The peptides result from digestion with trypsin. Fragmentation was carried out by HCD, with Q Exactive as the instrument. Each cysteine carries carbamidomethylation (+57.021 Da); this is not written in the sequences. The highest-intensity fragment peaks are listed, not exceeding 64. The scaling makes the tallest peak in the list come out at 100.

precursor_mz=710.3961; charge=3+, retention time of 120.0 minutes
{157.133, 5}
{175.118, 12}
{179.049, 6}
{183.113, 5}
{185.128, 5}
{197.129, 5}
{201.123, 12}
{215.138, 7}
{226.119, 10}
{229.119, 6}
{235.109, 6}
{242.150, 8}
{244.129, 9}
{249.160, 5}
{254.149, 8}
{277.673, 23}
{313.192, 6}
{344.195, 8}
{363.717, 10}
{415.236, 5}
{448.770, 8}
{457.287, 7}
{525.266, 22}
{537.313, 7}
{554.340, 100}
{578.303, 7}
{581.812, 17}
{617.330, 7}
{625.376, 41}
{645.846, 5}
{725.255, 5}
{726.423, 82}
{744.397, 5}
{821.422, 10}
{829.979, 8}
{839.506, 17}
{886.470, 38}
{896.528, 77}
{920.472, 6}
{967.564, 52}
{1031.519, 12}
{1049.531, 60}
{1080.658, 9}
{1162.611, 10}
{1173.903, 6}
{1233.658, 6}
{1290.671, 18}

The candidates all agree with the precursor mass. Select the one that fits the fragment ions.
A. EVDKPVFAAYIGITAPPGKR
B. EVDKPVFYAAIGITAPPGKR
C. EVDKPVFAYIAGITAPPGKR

Candidate C, EVDKPVFAYIAGITAPPGKR.

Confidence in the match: 99%
Fragment annotation:
175.118  y1
457.287  y4
554.340  y5
277.673  y5 2+
625.376  y6
313.192  y6 2+
726.423  y7
363.717  y7 2+
839.506  y8
896.528  y9
448.770  y9 2+
967.564  y10
1080.658  y11
229.119  b2
886.470  b8
1049.531  b9
525.266  b9 2+
1162.611  b10
581.812  b10 2+
1233.658  b11
617.330  b11 2+
1290.671  b12
645.846  b12 2+
537.313  y5-NH3
1031.519  b9-H2O
744.397  b14-NH3 2+
201.123  a2
157.133  int IA-CO
185.128  int IA
197.129  int PV
215.138  int IT
235.109  int AY
242.150  int IAG
244.129  int DK
344.195  int PVF
415.236  int PVFA